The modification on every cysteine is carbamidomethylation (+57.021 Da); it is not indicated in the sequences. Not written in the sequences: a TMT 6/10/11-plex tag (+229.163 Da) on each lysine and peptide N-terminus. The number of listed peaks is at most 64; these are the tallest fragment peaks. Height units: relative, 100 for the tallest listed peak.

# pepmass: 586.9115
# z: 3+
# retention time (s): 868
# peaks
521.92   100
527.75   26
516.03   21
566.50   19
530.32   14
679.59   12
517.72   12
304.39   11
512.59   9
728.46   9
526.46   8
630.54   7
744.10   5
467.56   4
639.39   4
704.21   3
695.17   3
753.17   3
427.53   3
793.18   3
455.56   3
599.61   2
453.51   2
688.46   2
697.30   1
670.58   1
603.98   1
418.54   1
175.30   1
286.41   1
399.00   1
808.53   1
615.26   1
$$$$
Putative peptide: RS(ph)WGHES(ph)PEER
Reliability: high
Not ruled out: none in contention
PTMs: phosphorylation on S2 and phosphorylation on S7; Elemental formula: C65[13C]4H106N21[15N]O28P2; Theoretical neutral mass: 1757.7127 Da; Cleavages seen: 5 of 10; Taxon: Homo sapiens
Marked peaks:
y2	304.39
b9-H3PO4+++	453.51
b5++	467.56
y4	530.32
b7-H3PO4++	566.50
b9-H3PO4++	679.59
y5	697.30
b9++ or y6-H3PO4	728.46
b10-H3PO4++	744.10
b10++	793.18

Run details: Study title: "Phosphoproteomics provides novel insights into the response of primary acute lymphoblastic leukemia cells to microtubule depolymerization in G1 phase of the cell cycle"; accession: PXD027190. This one is from Homo sapiens. The study asks which protein expression and phosphorylation changes follow microtubule depolymerization by vincristine in G1-phase primary acute lymphoblastic leukemia cells. Elutriated G1 cells were treated with vehicle or vincristine for 12 h, with or without palbociclib pretreatment to block death induction, in biological triplicate and measured by TMT-multiplexed phosphoproteomics and total proteomics. Recorded for this sample: strain: ALL-5 primary acute lymphoblastic leukemia cells; material: cells (G1 phase, elutriated); health: acute lymphoblastic leukemia; medium: Iscove's Modified Dulbecco's Medium with supplements; extract: phosphopeptide enriched (TiO2 and Fe-NTA). Proteins were cut into peptides with trypsin. Note that the instrument was Orbitrap Fusion Lumos. Fragment tolerance: 0.5 m/z.